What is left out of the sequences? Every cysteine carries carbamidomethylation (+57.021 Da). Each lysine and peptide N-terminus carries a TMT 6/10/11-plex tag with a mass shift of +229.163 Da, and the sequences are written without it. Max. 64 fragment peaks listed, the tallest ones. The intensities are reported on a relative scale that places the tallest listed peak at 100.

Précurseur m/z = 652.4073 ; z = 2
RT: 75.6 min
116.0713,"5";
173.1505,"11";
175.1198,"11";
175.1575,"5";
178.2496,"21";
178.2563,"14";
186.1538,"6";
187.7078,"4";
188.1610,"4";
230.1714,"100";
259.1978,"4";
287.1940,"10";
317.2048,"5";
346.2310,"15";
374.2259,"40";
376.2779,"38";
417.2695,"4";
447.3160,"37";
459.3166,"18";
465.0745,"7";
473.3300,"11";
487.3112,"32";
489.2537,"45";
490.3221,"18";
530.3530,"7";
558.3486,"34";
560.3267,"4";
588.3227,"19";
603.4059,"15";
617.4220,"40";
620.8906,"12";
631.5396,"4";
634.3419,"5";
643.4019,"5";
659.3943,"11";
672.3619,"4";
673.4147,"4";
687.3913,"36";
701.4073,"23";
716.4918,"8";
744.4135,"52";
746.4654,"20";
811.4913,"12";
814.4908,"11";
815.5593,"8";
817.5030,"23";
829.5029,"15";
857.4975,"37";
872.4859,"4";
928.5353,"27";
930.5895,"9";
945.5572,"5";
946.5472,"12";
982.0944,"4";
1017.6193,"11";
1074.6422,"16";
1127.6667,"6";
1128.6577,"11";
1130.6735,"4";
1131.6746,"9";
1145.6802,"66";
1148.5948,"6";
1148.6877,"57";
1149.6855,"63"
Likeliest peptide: GSLAEGIAK, probability 0.99
Mods: only the fixed ones
Molecular formula: C52[13C]8H104N12[15N]2O17
Bonds covered: 8 of 8
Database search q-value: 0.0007
Species: Desulfitobacterium hafniense
Precursor neutral mass: 1302.800 Da
Matched peaks: [(230.1714, "whole tag"), (259.1978, "a1"), (287.1940, "b1"), (346.2310, "a2"), (374.2259, "b2"), (376.2779, "y1"), (447.3160, "y2"), (459.3166, "a3"), (487.3112, "b3"), (530.3530, "a4"), (558.3486, "b4"), (617.4220, "y4"), (643.4019, "precursor-H2O^2"), (659.3943, "a5"), (687.3913, "b5"), (744.4135, "b6"), (746.4654, "y5"), (817.5030, "y6"), (829.5029, "a7"), (857.4975, "b7"), (928.5353, "b8"), (930.5895, "y7"), (1017.6193, "y8")]

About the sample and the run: Origin (species): Desulfitobacterium hafniense DCB-2. Sample conditions: strain: DCB-2; material: cells; extract: OFF-Gel peptide fraction; fraction: 08. The proteins had been digested by trypsin. Fragmentation: HCD; instrument: Orbitrap Fusion Lumos.